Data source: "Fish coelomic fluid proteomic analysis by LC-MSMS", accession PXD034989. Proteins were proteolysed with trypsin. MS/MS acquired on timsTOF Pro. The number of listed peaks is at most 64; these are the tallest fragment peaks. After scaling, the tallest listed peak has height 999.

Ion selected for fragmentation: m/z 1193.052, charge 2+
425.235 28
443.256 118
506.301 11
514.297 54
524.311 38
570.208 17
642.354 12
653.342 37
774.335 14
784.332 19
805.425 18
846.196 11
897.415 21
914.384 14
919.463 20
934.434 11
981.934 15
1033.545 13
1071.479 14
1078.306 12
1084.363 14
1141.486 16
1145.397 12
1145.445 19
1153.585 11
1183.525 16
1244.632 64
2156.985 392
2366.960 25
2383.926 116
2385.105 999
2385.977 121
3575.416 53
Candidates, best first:
  EVPVVEDEDEPDLNYQAPAQK | 99%
Elemental formula: C103H157N25O40
Calculated mass: 2384.1020 Da
Intensity explained: 78%
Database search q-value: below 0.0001
Protein match: Rho GDP-dissociation inhibitor 2-like isoform X1 (LOC113043077, A0A6P6JCZ2)
Order not shown by the fragments: E1-V2, P3-V4, D7-E8, D9-E10, P11-L13, P18-K21
Ions assigned:
425.235 28 b4
443.256 118 y4
506.301 11 b5-H2O
514.297 54 y5
524.311 38 b5
570.208 17 ?
642.354 12 y6
653.342 37 b6
774.335 14 ?
784.332 19 ?
805.425 18 y7
846.196 11 ?
897.415 21 b8
914.384 14 ?
919.463 20 y8
934.434 11 ?
981.934 15 ?
1033.545 13 ?
1071.479 14 ?
1078.306 12 ?
1084.363 14 ?
1141.486 16 b10
1145.397 12 ?
1145.445 19 ?
1153.585 11 ?
1183.525 16 ?
1244.632 64 y11
2156.985 392 y19
2366.960 25 ?
2383.926 116 ?
2385.105 999 precursor
2385.977 121 ?
3575.416 53 ?